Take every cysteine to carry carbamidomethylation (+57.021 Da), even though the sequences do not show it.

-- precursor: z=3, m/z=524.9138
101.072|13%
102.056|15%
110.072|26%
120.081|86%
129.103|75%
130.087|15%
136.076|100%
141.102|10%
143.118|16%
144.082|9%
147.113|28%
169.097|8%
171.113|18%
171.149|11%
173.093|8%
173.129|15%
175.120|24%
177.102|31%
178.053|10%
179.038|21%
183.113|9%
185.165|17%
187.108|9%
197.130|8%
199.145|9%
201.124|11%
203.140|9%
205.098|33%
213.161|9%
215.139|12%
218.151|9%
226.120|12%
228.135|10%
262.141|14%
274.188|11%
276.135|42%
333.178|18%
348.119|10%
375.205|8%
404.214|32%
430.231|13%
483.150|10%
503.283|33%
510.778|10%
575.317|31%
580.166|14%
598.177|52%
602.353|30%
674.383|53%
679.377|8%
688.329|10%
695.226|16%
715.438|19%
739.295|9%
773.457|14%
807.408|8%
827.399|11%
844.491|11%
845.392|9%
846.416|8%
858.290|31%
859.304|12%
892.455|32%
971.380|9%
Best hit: HDDDDPYLVVAADK [0.99]
Mods: none
Formula: C68H101N17O26
Mass error: +5.8 ppm
Explained intensity: 41%
Observed mass: 1571.720 Da
Order taken from the database: H1-D4
What each peak is:
110.072,H immonium
129.103,y1-H2O
130.087,y1-NH3
136.076,Y immonium
147.113,y1
262.141,y2
333.178,y3
348.119,b6++
404.214,y4
483.150,b4
503.283,y5
580.166,b5-H2O
598.177,b5
602.353,y6
695.226,b6
715.438,y7
858.290,b7
971.380,b8

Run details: Digestion enzyme: trypsin. Instrument: Q Exactive; fragmentation: HCD.